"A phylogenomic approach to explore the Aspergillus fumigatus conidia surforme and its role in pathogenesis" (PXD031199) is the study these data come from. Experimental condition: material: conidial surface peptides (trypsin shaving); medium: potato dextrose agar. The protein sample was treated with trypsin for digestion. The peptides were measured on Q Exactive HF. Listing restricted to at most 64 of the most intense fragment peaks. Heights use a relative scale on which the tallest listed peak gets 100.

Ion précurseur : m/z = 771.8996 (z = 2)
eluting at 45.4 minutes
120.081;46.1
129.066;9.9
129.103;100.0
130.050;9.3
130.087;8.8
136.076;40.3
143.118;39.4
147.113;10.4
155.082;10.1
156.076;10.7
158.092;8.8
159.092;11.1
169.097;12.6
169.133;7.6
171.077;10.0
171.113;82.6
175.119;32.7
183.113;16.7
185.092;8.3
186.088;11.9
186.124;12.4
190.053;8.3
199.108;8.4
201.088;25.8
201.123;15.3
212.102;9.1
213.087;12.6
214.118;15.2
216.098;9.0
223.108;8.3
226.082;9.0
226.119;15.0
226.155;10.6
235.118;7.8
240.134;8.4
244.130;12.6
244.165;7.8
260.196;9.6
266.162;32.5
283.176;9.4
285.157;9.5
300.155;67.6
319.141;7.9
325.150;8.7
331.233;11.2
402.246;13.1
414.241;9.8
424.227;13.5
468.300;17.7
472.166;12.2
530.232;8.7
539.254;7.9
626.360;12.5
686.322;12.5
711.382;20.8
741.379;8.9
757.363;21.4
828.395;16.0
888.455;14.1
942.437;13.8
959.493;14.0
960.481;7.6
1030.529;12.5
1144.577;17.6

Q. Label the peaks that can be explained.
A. imm. F at 120.081, a2+ at 143.118, b2+ at 171.113, int(VNA) at 285.157, b3+ at 300.155, y3+ at 331.233, int(SAHK) at 424.227, y6+ at 626.360, y7+ at 741.379, y8+ at 888.455, y9+ at 959.493, y10+ at 1030.529, y11+ at 1144.577

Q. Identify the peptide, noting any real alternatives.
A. VAEVNAAFDSAHKAL
Chance of being right: 0.98
Other possibilities: none in contention

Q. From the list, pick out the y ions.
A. y3, y6, y7, y8, y9, y10 and y11.

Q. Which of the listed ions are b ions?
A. b2 and b3.

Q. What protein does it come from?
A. Antigenic cell wall galactomannoprotein (AFUA_6G11710, Q4WLZ9, Aspergillus fumigatus), residues 159 to 173; number of other genes with the same peptide: 3.

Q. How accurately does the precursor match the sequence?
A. Computed m/z 771.8992, giving +0.5 ppm error.